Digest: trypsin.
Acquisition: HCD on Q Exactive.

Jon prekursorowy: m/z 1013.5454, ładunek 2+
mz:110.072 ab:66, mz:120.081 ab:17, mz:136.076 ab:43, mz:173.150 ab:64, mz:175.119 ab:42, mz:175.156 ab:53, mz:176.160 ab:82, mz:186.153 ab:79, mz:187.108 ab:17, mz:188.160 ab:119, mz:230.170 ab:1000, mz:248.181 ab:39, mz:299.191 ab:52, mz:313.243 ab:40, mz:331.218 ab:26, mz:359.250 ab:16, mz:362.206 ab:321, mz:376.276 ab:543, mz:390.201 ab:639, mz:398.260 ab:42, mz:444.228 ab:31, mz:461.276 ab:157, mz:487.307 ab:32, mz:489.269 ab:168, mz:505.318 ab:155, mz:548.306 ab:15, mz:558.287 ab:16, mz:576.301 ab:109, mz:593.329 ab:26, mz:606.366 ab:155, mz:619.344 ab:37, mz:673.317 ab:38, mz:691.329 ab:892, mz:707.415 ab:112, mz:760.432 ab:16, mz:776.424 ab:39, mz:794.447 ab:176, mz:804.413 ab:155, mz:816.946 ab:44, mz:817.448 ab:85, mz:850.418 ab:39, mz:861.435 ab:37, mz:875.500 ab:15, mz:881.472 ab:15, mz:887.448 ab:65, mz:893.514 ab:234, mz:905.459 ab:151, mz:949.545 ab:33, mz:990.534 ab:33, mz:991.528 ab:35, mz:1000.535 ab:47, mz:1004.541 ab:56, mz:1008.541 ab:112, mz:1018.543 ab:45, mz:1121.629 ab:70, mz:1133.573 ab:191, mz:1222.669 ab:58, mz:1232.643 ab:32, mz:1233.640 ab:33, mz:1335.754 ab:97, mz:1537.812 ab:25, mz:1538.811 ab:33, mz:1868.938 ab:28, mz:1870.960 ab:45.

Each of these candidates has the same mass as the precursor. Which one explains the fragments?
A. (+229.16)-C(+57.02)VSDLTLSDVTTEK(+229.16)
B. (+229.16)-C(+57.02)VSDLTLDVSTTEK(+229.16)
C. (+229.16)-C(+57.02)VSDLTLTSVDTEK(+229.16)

The peptide is (+229.16)-C(+57.02)VSDLTLDVSTTEK(+229.16) (B).

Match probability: 99%
Identified fragments: 187.108 is int VS, 230.170 is intact tag, 359.250 is y1-NH3, 362.206 is a1, 376.276 is y1, 390.201 is b1, 461.276 is a2, 487.307 is y2-H2O, 489.269 is b2, 505.318 is y2, 548.306 is a3, 558.287 is b3-H2O, 576.301 is b3, 606.366 is y3, 673.317 is b4-H2O, 691.329 is b4, 707.415 is y4, 794.447 is y5, 804.413 is b5, 875.500 is y6-H2O, 887.448 is b6-H2O, 893.514 is y6, 905.459 is b6, 990.534 is y7-H2O, 991.528 is y7-H2O 13C, 1000.535 is b7-H2O, 1004.541 is precursor-H2O++, 1008.541 is y7, 1018.543 is b7, 1121.629 is y8, 1133.573 is b8, 1222.669 is y9, 1232.643 is b9, 1233.640 is b9 13C, 1335.754 is y10, 1537.812 is y12, 1538.811 is y12 13C